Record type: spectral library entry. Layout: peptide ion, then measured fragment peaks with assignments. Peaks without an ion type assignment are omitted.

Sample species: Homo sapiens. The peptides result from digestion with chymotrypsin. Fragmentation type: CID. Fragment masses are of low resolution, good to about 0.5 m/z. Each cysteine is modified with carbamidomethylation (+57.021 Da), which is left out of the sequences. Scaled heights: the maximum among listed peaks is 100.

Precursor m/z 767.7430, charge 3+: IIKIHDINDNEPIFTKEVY
498.96:14.22% y8(2+)
605.30:9.56% b5
639.37:8.74% y5
653.29:37.70% b11(2+)
674.53:23.10% b17(3+)
692.44:8.92% a6 or y17(3+)
701.85:16.89% b12(2+)
707.53:100.00% b18(3+)
720.37:4.16% b6
758.48:22.28% b13(2+)
786.39:13.56% y6
815.44:8.66% b7-H2O
831.99:22.57% b14(2+)
882.28:18.63% b15(2+) or y7-NH3
899.45:5.18% y7
973.98:4.38% y16(2+)
996.51:37.87% y8
997.52:15.33% y8 M+1
1011.19:27.32% b17(2+)
1037.99:11.60% y17(2+)
1060.75:66.50% b18(2+)
1062.62:3.85% b9
1239.53:6.38% y10
1305.73:8.42% b11
1306.69:5.41% b11 M+1
Conf.: very high, 99%

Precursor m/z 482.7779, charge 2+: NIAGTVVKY
182.16:12.52% y1
200.15:26.90% a2
228.18:27.42% b2
293.18:2.03% y2-NH3
299.24:7.30% b3
310.25:11.93% y2
392.27:24.77% y3-NH3 or b8(2+)
409.32:5.41% y3
457.20:2.67% b5
473.72:21.55% precursor-H2O(2+)
508.27:2.65% y4
538.25:3.12% b6-H2O
556.31:7.67% b6
557.34:3.11% b6 M+1
609.36:3.52% y5
637.41:4.34% b7-H2O
638.38:8.18% b7-NH3
655.40:16.92% b7
656.38:3.34% b7 M+1
666.36:18.41% y6
667.36:4.27% y6 M+1
719.46:4.06% y7-H2O
737.37:100.00% y7
738.36:20.19% y7 M+1
783.49:30.37% b8
784.49:6.07% b8 M+1
Conf.: very high, 99%

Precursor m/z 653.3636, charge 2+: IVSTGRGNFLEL
213.18:5.34% b2
243.12:16.17% y2-H2O
261.16:6.45% y2
374.21:5.67% y3
521.38:6.13% y4
523.39:8.61% b10(2+)
538.28:17.99% y10-H2O(2+)
547.46:26.73% y10(2+)
587.98:100.00% b11(2+) or y11-H2O(2+)
614.43:5.27% b6
635.46:29.57% y5
636.41:6.34% y5 M+1
644.46:41.06% precursor-H2O(2+)
785.43:8.28% b8
905.49:6.35% y8
932.51:20.86% b9
933.48:6.53% b9 M+1
1006.50:5.89% y9
1045.55:48.90% b10
1046.54:16.38% b10 M+1
1075.52:3.37% y10-H2O
1093.56:36.33% y10
1094.56:11.90% y10 M+1
Conf.: very high, 99%